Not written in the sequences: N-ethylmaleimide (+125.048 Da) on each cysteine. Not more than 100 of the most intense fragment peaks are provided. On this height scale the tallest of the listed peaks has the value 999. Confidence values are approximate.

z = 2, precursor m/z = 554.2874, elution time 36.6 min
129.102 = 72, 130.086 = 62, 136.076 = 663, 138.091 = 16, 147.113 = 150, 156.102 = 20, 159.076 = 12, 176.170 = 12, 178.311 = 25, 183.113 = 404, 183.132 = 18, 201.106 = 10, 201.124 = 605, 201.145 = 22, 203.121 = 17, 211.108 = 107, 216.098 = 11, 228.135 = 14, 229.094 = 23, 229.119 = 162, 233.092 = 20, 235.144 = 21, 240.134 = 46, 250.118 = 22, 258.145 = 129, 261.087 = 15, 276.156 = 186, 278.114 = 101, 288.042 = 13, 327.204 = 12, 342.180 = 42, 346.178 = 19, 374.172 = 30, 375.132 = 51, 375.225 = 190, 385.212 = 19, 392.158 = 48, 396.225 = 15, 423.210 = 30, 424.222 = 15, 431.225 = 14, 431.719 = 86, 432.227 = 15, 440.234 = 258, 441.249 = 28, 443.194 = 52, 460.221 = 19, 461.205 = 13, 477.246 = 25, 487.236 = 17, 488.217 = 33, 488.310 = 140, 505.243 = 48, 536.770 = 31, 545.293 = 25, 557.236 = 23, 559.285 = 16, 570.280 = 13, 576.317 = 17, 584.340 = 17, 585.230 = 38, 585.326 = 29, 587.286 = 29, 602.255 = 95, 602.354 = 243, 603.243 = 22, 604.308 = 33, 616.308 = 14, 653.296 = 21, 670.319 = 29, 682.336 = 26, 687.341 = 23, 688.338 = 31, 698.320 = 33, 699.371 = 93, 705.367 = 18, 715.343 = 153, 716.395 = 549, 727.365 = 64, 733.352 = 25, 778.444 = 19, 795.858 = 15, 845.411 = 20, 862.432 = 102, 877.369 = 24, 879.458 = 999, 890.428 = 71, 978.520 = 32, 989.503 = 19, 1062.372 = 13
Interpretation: EVYNNLVEK, very high, 99%
Elemental formula: C49H78N12O17
Monoisotopic mass: 1106.5608 Da
Intensity explained: 77%
Bonds covered: 8 of 8
Neutral mass: 1106.560 Da
Cleavage: one end was not made by the enzyme
Residues the ladder does not order: none
Identified fragments: y(1)+ 147.113 | y(2)+ 276.156 | y(3)+ 375.225 | y(4)+ 488.310 | y(5)+ 602.354 | y(6)+ 716.395 | y(7)+ 879.458 | y(7)++ 440.234 | y(8)+ 978.520 | b(2)+ 229.119 | b(6)+ 733.352 | y(1)-H2O+ 129.102 | y(1)-NH3+ 130.086 | y(2)-H2O+ 258.145 | y(5)-H2O+ 584.340 | y(5)-NH3+ 585.326 | y(6)-NH3+ 699.371 | y(7)-NH3+ 862.432 | y(7)-H2O++ 431.225 | y(7)-NH3++ 431.719 | b(2)-H2O+ 211.108 | b(3)-H2O+ 374.172 | b(4)-H2O+ 488.217 | b(5)-H2O+ 602.255 | b(5)-NH3+ 603.243 | b(6)-H2O+ 715.343 | a(2)+ 201.124 | internal-NL 228.135 | internal-NN 229.094 | internal-YN-CO 250.118 | internal-YN 278.114 | internal-NLV 327.204 | internal-NNL 342.180 | internal-YNN 392.158 | internal-NNLV 441.249 | internal-YNNL 505.243 | imm Y 136.076

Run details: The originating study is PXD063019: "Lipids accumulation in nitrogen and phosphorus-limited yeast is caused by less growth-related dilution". The study's record names Yarrowia lipolytica and Rhodotorula toruloides. Conditions of this sample: strain: IFO0880; material: cells; method: label-free data-dependent acquisition, Orbitrap Fusion Lumos. Enzymatic digestion was performed using trypsin. Fragmentation method: HCD.